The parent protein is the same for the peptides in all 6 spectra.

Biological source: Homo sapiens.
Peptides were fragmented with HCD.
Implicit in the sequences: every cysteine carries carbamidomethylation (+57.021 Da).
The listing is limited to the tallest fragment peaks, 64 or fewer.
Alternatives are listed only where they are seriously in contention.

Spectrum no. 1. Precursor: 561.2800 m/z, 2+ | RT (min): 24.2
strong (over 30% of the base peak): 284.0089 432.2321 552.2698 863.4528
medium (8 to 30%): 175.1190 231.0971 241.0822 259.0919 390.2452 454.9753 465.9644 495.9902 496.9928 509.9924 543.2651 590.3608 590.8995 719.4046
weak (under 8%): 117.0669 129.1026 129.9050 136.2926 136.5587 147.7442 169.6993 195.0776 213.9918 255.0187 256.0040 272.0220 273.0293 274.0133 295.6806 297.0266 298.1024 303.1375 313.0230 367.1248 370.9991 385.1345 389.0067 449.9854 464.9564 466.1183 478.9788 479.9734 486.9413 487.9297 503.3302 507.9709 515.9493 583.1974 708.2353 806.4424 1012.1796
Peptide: EEGSESISKR
Estimated probability: 0.90
Other candidates: nothing close
Peak assignments: 175.1190 y1; 390.2452 y3; 503.3302 y4; 590.3608 y5; 295.6806 y5^2+; 719.4046 y6; 806.4424 y7; 863.4528 y8; 432.2321 y8^2+; 259.0919 b2; 241.0822 b2-H2O; 298.1024 b3-H2O; 385.1345 b4-H2O; 231.0971 a2; 552.2698 p-H2O^2+

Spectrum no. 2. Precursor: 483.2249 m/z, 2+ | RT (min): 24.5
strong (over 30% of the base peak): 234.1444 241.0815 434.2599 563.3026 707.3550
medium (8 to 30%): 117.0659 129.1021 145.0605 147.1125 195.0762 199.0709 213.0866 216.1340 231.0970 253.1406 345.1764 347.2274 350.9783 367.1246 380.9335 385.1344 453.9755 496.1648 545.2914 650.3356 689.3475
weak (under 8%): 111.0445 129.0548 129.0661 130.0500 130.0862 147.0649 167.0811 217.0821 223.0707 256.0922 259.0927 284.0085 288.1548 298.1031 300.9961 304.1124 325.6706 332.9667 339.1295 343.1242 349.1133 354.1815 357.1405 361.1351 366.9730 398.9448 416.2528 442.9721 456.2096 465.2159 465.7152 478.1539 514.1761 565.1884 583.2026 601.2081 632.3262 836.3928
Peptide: EEGSESISK
Estimated probability: 0.99
Other candidates: nothing close
Peak assignments: 147.1125 y1; 234.1444 y2; 347.2274 y3; 434.2599 y4; 563.3026 y5; 650.3356 y6; 325.6706 y6^2+; 707.3550 y7; 354.1815 y7^2+; 836.3928 y8; 259.0927 b2; 129.1021 y1-H2O; 130.0862 y1-NH3; 216.1340 y2-H2O; 416.2528 y4-H2O; 545.2914 y5-H2O; 632.3262 y6-H2O; 689.3475 y7-H2O; 345.1764 y7-H2O^2+; 241.0815 b2-H2O; 298.1031 b3-H2O; 385.1344 b4-H2O; 514.1761 b5-H2O; 601.2081 b6-H2O; 231.0970 a2; 117.0659 int GS-CO; 145.0605 int GS; 199.0709 int SE-H2O; 217.0821 int SE; 288.1548 int SIS; 304.1124 int SES; 361.1351 int GSES

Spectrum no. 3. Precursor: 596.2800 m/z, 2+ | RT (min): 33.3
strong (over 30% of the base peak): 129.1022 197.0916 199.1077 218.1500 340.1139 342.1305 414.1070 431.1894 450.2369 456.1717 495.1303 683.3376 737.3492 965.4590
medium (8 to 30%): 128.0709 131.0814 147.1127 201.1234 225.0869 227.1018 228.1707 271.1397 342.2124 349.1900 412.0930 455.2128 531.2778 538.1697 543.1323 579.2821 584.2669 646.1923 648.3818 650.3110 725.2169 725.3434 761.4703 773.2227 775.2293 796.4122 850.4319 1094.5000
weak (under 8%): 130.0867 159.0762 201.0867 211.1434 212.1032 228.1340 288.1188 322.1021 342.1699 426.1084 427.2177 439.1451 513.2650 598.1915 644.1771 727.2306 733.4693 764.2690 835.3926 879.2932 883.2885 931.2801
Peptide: PEDLSAETMAK
Estimated probability: 0.99
Other candidates: nothing close
Peak assignments: 147.1127 y1; 218.1500 y2; 349.1900 y3; 450.2369 y4; 579.2821 y5; 650.3110 y6; 737.3492 y7; 850.4319 y8; 965.4590 y9; 1094.5000 y10; 227.1018 b2; 342.1305 b3; 455.2128 b4; 129.1022 y1-H2O; 130.0867 y1-NH3; 201.1234 y2-NH3; 199.1077 a2; 427.2177 a4; 288.1188 int SAE

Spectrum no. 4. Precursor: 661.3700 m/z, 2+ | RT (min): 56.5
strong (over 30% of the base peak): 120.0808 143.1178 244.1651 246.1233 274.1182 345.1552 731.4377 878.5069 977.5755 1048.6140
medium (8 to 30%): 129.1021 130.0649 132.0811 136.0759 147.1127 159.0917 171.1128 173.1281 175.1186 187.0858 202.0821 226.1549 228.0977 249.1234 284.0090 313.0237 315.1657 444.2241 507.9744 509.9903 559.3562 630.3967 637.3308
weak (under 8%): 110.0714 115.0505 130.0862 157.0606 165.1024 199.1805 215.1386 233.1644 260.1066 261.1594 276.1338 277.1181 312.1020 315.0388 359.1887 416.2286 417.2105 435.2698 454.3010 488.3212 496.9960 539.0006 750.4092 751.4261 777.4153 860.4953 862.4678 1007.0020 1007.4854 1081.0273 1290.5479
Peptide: SWAVFTAAIISR
Estimated probability: 0.99
Other candidates: nothing close
Peak assignments: 175.1186 y1; 488.3212 y4; 559.3562 y5; 630.3967 y6; 731.4377 y7; 878.5069 y8; 977.5755 y9; 1048.6140 y10; 274.1182 b2; 345.1552 b3; 444.2241 b4; 860.4953 y8-H2O; 246.1233 a2; 416.2286 a4; 143.1178 int AV-CO; 171.1128 int AV; 249.1234 int FT; 120.0808 Imm-F; 159.0917 Imm-W

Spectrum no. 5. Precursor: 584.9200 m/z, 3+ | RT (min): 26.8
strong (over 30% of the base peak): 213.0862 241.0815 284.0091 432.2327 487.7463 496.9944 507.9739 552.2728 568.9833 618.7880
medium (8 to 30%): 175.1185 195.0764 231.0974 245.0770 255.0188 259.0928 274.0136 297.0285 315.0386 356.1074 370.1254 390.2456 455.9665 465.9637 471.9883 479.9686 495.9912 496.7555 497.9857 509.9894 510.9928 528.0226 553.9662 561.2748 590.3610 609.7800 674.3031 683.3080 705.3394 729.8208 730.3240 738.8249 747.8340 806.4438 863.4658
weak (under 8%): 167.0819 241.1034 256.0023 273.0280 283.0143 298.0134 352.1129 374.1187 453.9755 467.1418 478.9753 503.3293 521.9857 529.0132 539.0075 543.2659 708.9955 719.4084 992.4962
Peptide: EEEEDEEGSESISKR
Estimated probability: 0.99
Other candidates: nothing close
Peak assignments: 175.1185 y1; 390.2456 y3; 503.3293 y4; 590.3610 y5; 719.4084 y6; 806.4438 y7; 863.4658 y8; 432.2327 y8^2+; 992.4962 y9; 496.7555 y9^2+; 561.2748 y10^2+; 618.7880 y11^2+; 683.3080 y12^2+; 747.8340 y13^2+; 259.0928 b2; 487.7463 y9-H2O^2+; 552.2728 y10-H2O^2+; 609.7800 y11-H2O^2+; 674.3031 y12-H2O^2+; 738.8249 y13-H2O^2+; 241.0815 b2-H2O; 370.1254 b3-H2O; 231.0974 a2; 245.0770 int ED; 356.1074 int EED-H2O; 374.1187 int EED

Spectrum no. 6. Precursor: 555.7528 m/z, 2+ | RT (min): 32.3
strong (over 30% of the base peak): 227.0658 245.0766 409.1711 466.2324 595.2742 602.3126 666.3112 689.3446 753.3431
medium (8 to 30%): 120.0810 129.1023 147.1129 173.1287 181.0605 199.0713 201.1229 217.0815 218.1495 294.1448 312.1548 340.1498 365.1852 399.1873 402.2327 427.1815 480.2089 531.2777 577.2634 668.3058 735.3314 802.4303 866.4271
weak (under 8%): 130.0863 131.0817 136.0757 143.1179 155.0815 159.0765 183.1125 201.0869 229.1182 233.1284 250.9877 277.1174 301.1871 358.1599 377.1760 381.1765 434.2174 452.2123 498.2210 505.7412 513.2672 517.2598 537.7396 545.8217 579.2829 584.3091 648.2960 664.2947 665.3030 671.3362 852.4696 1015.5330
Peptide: EDLSAETM[Oxidation]AK
Estimated probability: 0.99
Other candidates: nothing close
Peak assignments: 147.1129 y1; 218.1495 y2; 365.1852 y3; 466.2324 y4; 595.2742 y5; 666.3112 y6; 753.3431 y7; 377.1760 y7^2+; 866.4271 y8; 245.0766 b2; 358.1599 b3; 129.1023 y1-H2O; 130.0863 y1-NH3; 201.1229 y2-NH3; 301.1871 y3-CH4SO; 402.2327 y4-CH4SO; 531.2777 y5-CH4SO; 577.2634 y5-H2O; 602.3126 y6-CH4SO; 648.2960 y6-H2O; 689.3446 y7-CH4SO; 735.3314 y7-H2O; 802.4303 y8-CH4SO; 227.0658 b2-H2O; 340.1498 b3-H2O; 427.1815 b4-H2O; 498.2210 b5-H2O; 217.0815 a2; 131.0817 int SA-CO; 159.0765 int SA; 201.0869 int AE; 229.1182 int DL

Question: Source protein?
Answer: Protein phosphatase methylesterase 1 (PPME1, Q9Y570).

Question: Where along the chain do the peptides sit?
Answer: SWAVFTAAIISR (91-102), PEDLSAETMAK (123-133), EDLSAETMAK (124-133), EEEEDEEGSESISKR (257-271), EEGSESISK (262-270), EEGSESISKR (262-271).

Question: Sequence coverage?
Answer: 38 of the 386 residues, or 10%.